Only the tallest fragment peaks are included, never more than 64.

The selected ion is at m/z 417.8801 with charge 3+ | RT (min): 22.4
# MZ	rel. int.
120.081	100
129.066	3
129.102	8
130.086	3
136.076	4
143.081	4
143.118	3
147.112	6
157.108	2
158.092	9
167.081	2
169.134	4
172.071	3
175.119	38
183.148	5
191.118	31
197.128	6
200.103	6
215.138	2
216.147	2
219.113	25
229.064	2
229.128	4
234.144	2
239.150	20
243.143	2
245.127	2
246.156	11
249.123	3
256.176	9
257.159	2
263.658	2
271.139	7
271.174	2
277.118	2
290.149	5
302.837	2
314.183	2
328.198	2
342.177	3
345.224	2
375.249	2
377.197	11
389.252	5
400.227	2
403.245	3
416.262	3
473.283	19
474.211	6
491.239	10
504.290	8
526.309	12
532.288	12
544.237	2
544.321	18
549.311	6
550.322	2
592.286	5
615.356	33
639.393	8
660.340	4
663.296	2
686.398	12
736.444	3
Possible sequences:
  VRFEQTNMAR, secure, 99%
Mods: none; Chemical formula: C52H86N18O16S; Monoisotopic mass: 1250.6190 Da; Precursor error: -0.4 ppm; Matched intensity: 48%; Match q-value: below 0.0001; Measured neutral mass: 1250.618 Da
Ions assigned: b2-NH3^2 at 120.081, y1-H2O at 157.108, y1-NH3 at 158.092, y1 at 175.119, y2-NH3 at 229.128, b2-NH3 at 239.150, y2 at 246.156, internal FE-CO at 249.123, b2 at 256.176, internal FE at 277.118, a3 at 375.249, y3 at 377.197, b3 at 403.245, y4-NH3 at 474.211, y4 at 491.239, a4 at 504.290, b4 at 532.288, y5 at 592.286, b5 at 660.340
Likely also present: VPLHTLR (2+, m/z 418.26): b2 at 197.128, y3 at 389.252, y4 at 526.309, y5 at 639.393, y6 at 736.444

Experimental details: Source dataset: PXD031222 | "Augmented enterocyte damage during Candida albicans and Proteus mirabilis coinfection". Species in the dataset: Candida albicans and Proteus mirabilis HI4320. The peptides result from digestion with trypsin. Acquired on Q Exactive HF.